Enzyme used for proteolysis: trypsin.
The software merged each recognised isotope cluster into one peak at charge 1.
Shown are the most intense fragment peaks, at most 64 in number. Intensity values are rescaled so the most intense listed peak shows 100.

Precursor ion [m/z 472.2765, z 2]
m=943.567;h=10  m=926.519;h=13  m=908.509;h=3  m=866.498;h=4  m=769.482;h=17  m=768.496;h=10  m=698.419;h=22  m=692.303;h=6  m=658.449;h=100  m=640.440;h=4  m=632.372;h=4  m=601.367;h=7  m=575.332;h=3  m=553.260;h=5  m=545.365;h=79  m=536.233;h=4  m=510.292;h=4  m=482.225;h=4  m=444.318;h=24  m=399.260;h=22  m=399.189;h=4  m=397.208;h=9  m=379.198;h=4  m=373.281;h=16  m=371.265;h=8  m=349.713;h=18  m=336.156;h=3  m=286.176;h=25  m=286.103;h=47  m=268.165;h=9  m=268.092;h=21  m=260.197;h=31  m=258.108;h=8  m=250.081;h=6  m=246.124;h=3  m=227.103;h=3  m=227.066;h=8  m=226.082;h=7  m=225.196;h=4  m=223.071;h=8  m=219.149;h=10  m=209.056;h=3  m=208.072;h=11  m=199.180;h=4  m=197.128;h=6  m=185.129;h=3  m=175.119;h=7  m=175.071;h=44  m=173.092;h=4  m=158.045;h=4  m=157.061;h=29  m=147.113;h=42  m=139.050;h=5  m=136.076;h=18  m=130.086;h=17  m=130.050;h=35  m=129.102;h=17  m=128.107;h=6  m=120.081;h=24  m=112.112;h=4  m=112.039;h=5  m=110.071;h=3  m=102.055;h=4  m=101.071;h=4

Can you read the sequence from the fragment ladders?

A precursor at m/z 472.2765 with charge 2+ means a neutral mass of 942.538 Da.

The y series is read from the C-terminus and starts from water plus a proton (19.018):
y1 147.113: +128.095 = K
y2 260.197: +113.084 = L/I
y3 373.281: +113.084 = L/I
y4 444.318: +71.037 = A
y5 545.365: +101.047 = T
y6 658.449: +113.084 = L/I
Mass difference, last y ion to MH+: 285.10 = an unresolved gap

Take a proton (1.007) as the start and read the b series from the N-terminus:
b1 158.045: +157.038 = D with the terminal +42.01
b2 286.103: +128.058 = Q
b3 399.189: +113.086 = L/I

Result: (+42.01)-DQLTALIK, 942.539 Da (calculated). Caveat: nothing in these steps tells L from I.

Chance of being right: 90%
Ion assignments:
* 147.113 = y1 +K
* 260.197 = y2 +I
* 373.281 = y3 +L
* 444.318 = y4 +A
* 545.365 = y5 +T
* 658.449 = y6 +L
* 158.045 = b1 +(+42.01)-D
* 286.103 = b2 +Q
* 399.189 = b3 +L
* 129.102 = y1-H2O
* 130.086 = y1-NH3
* 640.440 = y6-H2O
* 768.496 = y7-H2O
* 769.482 = y7-NH3
* 268.092 = b2-H2O
* 482.225 = b4-H2O
* 553.260 = b5-H2O
* 130.050 = a1
* 258.108 = a2
* 173.092 = int. TA
* 185.129 = int. AL
* 268.165 = int. LTA-H2O
* 286.176 = int. LTA
* 399.260 = int. LTAL
* 101.071 = imm Q